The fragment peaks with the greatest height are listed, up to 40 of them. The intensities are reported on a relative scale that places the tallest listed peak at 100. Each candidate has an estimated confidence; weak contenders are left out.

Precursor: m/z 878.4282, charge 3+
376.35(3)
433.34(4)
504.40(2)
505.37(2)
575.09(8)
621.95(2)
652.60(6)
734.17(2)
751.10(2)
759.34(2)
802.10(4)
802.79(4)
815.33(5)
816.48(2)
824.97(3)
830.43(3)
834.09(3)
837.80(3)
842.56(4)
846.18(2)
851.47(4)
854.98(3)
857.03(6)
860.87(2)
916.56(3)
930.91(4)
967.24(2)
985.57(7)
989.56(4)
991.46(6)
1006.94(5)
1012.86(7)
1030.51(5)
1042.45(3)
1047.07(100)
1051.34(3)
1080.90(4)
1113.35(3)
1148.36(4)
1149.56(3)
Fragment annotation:
- 376.35: y1
- 505.37: y2
- 815.33: y4
- 1030.51: y6
- 824.97: y11^2+
- 759.34: b5
- 985.57: b7
- 621.95: b9^2+
- 991.46: b15^2+
- 816.48: y4 iso1
Peptide: (tmt)-QEASNLLQESNC(cam)SQYM(ox)EK(tmt)
P(correct): 0.90
Modified residues: a TMT 6/10/11-plex tag on the N-terminus, carbamidomethylation on C12, oxidation on M16 and a TMT 6/10/11-plex tag on K18
Error: +4.3 ppm
Share of listed intensity explained: 16%
Bond coverage: 8 of 17
Species: Homo sapiens
Residues whose order the peaks leave open: Q1-N5, Q8-E9, S10-C12, S13-Q14

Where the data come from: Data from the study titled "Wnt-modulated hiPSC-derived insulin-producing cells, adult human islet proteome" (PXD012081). The sample analysed here came from Homo sapiens. Recorded for this sample: run type: fraction series; material: hiPSC-derived pancreatic endocrine cells and adult pancreatic islets (mixed in TMT pool); extract: basic pH reversed-phase peptide fraction. Protein cleavage by trypsin. Spectra were recorded on Orbitrap Fusion using CID fragmentation. Low-resolution MS/MS; allow 0.5 m/z on fragment masses.